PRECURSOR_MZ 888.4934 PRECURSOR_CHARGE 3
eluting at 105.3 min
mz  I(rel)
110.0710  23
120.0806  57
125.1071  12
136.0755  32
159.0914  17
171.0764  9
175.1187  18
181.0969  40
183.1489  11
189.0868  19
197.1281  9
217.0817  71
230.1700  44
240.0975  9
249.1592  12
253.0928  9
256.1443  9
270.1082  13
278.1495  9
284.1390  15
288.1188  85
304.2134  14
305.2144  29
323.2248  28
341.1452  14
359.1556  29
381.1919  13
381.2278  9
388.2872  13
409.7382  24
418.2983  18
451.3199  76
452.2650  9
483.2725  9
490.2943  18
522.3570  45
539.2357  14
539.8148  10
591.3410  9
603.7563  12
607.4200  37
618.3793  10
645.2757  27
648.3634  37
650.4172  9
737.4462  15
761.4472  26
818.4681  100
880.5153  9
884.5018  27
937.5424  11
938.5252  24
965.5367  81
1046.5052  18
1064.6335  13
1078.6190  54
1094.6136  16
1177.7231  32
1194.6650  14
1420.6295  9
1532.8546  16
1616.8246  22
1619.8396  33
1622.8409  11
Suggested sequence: [TMTpro]-GQTGLGFLYASGLGVNSSQAK[TMTpro]
Estimated probability: 99%
Modified residues: a TMTpro tag on the N-terminus and a TMTpro tag on K21
Monoisotopic mass: 2662.4576 Da
Precursor error: +0.3 ppm
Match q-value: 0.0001
Protein's organism: Mus musculus
Neutral mass: 2662.458 Da
Peak annotations:
| m/z | ion |
|---|---|
| 120.0806 | imm F |
| 136.0755 | imm Y |
| 305.2144 | cleaved tag |
| 451.3199 | y1 |
| 490.2943 | b2 |
| 522.3570 | y2 |
| 591.3410 | b3 |
| 648.3634 | b4 |
| 650.4172 | y3 |
| 737.4462 | y4 |
| 761.4472 | b5 |
| 818.4681 | b6 |
| 937.5424 | a7 |
| 938.5252 | y6 |
| 965.5367 | b7 |
| 1078.6190 | b8 |
| 1094.6136 | y8 |

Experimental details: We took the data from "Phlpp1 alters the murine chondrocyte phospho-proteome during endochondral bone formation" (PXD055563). This sample is of Mus musculus origin. Experimental condition: material: chondrocytes; extract: total protein (unenriched); fraction: 07. The sample was digested using trypsin. Acquired on Orbitrap Fusion Lumos.